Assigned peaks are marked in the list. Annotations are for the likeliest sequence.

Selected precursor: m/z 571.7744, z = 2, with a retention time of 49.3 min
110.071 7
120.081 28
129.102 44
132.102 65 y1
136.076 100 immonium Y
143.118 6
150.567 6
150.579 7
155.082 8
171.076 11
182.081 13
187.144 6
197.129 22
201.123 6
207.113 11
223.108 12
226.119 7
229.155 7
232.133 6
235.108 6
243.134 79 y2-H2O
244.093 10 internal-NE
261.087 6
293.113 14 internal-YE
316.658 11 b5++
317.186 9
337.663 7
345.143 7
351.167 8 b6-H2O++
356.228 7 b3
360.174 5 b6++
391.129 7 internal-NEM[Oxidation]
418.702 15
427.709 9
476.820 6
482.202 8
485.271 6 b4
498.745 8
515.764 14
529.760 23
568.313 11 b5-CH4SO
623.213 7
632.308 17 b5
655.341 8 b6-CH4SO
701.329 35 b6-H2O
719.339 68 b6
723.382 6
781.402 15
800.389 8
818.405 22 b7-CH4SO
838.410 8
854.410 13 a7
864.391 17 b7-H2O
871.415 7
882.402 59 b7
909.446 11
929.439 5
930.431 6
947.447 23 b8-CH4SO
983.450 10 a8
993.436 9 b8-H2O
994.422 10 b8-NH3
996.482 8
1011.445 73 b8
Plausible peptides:
#1 KLNEM[Oxidation]SYEL (confident)
Modified residues: oxidation on M5; Molecular formula: C49H79N11O18S; Calculated monoisotopic mass: 1141.5325 Da; Mass error: +1.5 ppm; Share of listed intensity explained: 63%; Species: Homo sapiens; Order not shown by the fragments: K1-N3

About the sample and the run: Sample species: Homo sapiens. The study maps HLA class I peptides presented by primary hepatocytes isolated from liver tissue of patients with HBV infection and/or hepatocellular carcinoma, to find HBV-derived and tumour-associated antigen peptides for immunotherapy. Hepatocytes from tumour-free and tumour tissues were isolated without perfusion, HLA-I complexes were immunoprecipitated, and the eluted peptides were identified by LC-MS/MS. Experimental condition: extract: HLA-I bound peptides (immunoprecipitation). No digest: the peptides were measured without adding a protease. Data were collected with HCD fragmentation on Orbitrap Fusion Lumos.